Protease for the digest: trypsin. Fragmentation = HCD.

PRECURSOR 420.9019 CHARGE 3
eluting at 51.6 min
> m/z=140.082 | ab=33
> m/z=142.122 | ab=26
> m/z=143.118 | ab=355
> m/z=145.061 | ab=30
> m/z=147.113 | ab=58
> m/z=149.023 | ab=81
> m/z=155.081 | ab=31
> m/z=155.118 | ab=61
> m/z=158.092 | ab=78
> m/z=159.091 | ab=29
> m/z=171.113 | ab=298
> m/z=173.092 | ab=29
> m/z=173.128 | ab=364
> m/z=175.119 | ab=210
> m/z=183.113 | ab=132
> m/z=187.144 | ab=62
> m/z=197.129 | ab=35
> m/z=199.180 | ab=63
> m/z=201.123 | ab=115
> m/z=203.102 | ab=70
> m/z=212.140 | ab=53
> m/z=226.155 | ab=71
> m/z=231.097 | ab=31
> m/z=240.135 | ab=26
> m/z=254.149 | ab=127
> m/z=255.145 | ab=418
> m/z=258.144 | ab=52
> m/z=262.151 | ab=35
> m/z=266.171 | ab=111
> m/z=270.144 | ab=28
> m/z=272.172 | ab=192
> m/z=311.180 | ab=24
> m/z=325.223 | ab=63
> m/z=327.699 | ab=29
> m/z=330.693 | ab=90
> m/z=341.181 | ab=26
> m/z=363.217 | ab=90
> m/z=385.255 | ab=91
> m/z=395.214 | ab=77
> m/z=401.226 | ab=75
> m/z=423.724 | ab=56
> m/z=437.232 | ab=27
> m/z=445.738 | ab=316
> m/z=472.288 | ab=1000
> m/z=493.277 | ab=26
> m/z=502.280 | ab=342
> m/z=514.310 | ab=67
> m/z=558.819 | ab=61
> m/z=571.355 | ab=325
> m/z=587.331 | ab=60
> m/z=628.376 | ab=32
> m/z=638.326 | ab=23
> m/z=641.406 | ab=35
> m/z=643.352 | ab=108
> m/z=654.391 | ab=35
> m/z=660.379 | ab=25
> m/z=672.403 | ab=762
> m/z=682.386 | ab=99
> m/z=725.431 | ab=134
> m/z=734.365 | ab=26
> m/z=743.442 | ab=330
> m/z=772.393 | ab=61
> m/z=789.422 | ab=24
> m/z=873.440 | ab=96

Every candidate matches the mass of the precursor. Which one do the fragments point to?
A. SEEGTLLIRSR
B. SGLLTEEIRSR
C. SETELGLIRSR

Result: B, SGLLTEEIRSR.

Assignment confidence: almost certain
Ion assignments:
145.061 b2
158.092 y1-NH3
175.119 y1
240.135 b3-H2O
258.144 b3
262.151 y2
266.171 y4 2+
330.693 y5 2+
395.214 y6 2+
401.226 y3-NH3
445.738 y7 2+
493.277 y8-H2O 2+
502.280 y8 2+
514.310 y4-NH3
558.819 y9 2+
587.331 y10 2+
643.352 y5-NH3
660.379 y5
772.393 y6-NH3
789.422 y6
873.440 y7-NH3